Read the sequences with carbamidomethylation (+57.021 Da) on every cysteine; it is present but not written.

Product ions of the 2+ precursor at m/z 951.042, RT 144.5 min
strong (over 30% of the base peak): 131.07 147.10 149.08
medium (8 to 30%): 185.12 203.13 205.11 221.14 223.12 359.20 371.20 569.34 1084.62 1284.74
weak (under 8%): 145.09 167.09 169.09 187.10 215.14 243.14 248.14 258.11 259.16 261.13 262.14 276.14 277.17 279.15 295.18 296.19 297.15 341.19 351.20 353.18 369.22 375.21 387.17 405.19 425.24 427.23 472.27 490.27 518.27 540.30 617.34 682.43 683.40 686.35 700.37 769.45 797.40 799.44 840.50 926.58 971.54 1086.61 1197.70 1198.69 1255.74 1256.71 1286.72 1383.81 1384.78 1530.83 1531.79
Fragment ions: y2 +DK at 262.14; y3 +P at 359.20; y4 +L at 472.27; y5 +P at 569.34; y6 +I at 682.43; y7 +S at 769.45; y8 +A at 840.50; y9 +M at 971.54; y10 +L at 1084.62; y11 +I at 1197.70; y12 +S at 1284.74; y13 +V at 1383.81; b2 +LE at 243.14; b3 +Q at 371.20; b4 +F at 518.27; b5 +V at 617.34; y3-H2O at 341.19; y13-H2O++ at 683.40; b3-H2O at 353.18; b6-H2O at 686.35; b7-H2O at 799.44; a2 at 215.14; a4 at 490.27; internal ASIP at 369.22
First choice: LEQFVSILMASIPLPDK, very high, 99%
Formula: C88H145N19O25S; Calculated mass: 1900.0380 Da; Explained intensity: 27%; Backbone bonds with an ion: 14 of 16; From protein: Purine nucleoside phosphorylase (PNP, P00491); Protein positions: 271-287; Observed mass: 1900.069 Da; Order taken from the database: L1-E2, D16-K17

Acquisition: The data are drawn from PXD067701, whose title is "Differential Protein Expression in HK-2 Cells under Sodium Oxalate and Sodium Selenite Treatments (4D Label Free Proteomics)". The biological material was derived from Homo sapiens. Sample details: strain: HK-2; material: cells. Protein cleavage by trypsin. Spectra were acquired by HCD fragmentation; the instrument was Q Exactive.